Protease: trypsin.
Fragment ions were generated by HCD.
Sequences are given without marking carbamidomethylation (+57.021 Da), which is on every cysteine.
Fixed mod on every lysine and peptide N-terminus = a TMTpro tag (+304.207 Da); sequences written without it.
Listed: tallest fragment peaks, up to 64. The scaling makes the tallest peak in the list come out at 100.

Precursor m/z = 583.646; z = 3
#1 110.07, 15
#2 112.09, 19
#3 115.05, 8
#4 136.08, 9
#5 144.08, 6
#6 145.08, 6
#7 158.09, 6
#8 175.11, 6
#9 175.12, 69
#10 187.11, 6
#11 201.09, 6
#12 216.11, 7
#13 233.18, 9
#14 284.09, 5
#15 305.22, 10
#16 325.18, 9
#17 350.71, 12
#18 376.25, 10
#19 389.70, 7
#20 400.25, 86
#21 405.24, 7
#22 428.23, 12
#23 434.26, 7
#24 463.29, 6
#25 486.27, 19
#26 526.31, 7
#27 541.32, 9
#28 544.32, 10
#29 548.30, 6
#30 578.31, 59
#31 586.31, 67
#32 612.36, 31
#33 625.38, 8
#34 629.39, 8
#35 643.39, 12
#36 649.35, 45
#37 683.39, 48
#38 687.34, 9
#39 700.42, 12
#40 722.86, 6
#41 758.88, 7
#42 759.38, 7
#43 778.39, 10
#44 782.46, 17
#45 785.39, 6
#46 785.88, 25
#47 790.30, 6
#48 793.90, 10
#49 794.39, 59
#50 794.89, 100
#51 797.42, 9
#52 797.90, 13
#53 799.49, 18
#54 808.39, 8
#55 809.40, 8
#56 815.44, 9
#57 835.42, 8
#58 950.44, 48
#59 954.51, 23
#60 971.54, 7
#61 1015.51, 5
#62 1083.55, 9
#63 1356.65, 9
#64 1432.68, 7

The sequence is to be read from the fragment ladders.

Neutral mass 1747.916 Da (precursor m/z 583.646, 3+).

Here is the y series, read from the C-terminus and starting from water plus a proton (19.018):
y1 175.12: +156.10 = R
y 629.39: +454.27 = residues left unassigned
y 700.42: +71.03 = A
y 799.49: +99.07 = V
y 971.54: +172.05 = tentatively D + G, order unknown
Between the last y ion and the whole peptide (MH+): 777.38 = residues left unassigned

b ions, from the N-terminus, starting at a proton (1.007):
b1 376.25: +375.24 = A with the terminal +304.21
b2 463.29: +87.04 = S
b3 578.31: +115.02 = D
b4 649.35: +71.04 = A
b5 778.39: +129.04 = E
b6 835.42: +57.03 = G
b7 950.44: +115.02 = D

These steps get as far as ASDAEGDVA[gap 454.27]R, leaving the gaps open.

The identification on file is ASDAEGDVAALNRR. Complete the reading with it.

454.27: ALNR, 454.265 by calculation
Its calculated mass is 1747.914 Da, and the precursor gives 1747.916.

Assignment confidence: 0.99
Fragment annotation:
- y7 2+, 400.25
- y1, 175.12
- y11 2+, 586.31
- b3, 578.31
- y6-NH3, 683.39
- b7, 950.44
- b4, 649.35
- y5-NH3, 612.36
- y9-NH3, 954.51
- y9 2+, 486.27
- imm R-NH3, 112.09
- y7, 799.49
- y7-NH3, 782.46
- y6 2+, 350.71
- y3-NH3, 428.23
- y6, 700.42
- tag ion, 305.22
- b5, 778.39
- b1, 376.25
- y13-NH3, 1356.65
- y4-NH3, 541.32
- y10-NH3, 1083.55
- y13 2+, 687.34
- y5, 629.39
- b6, 835.42
- y9, 971.54
- int. AE, 201.09
- b2, 463.29
- y1-NH3, 158.09